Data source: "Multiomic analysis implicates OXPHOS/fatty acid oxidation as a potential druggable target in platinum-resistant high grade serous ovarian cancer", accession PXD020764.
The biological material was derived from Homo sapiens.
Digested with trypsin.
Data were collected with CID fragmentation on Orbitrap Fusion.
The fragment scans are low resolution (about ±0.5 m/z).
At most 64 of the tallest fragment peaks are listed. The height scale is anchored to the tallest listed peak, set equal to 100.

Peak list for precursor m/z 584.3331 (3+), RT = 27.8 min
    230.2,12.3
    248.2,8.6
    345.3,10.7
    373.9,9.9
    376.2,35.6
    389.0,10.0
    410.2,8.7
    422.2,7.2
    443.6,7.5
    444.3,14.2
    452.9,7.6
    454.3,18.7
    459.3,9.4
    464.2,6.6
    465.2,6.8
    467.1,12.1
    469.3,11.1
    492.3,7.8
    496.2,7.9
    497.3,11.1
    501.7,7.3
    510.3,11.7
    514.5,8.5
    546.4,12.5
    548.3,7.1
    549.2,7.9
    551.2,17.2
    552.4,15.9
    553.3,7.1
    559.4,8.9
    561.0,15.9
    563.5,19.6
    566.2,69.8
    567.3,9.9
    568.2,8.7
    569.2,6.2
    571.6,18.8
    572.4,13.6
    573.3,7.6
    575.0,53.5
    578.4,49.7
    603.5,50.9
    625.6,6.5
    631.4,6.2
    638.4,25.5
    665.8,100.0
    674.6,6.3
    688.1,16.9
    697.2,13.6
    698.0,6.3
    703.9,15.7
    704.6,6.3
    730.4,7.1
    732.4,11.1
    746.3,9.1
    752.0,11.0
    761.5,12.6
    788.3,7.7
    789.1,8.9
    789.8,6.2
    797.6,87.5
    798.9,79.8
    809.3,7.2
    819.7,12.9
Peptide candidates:
#1 (tmt)-DRFVGQSEGK(ac)K(tmt) [high]
Modified residues: a TMT 6/10/11-plex tag on the N-terminus, acetylation on K10 and a TMT 6/10/11-plex tag on K11
Molecular formula: C71[13C]8H129N19[15N]2O23
Calculated mass: 1749.9779 Da
Precursor mass error: -0.3 ppm
Protein match: SAFB-like transcription modulator (SLTM, Q9NWH9)
Protein's organism: Homo sapiens
Order not fixed by the main ion series: R2-Q6
Assigned peaks:
mz,ion
575.0,b8++
603.5,y3 or b9++
578.4,parent-H2O+++
376.2,y1
703.9,y10++
819.7,y5
546.4,y2
467.1,b6++
510.3,b7++
732.4,y4
345.3,b1
410.2,y5++
631.4,b3-NH3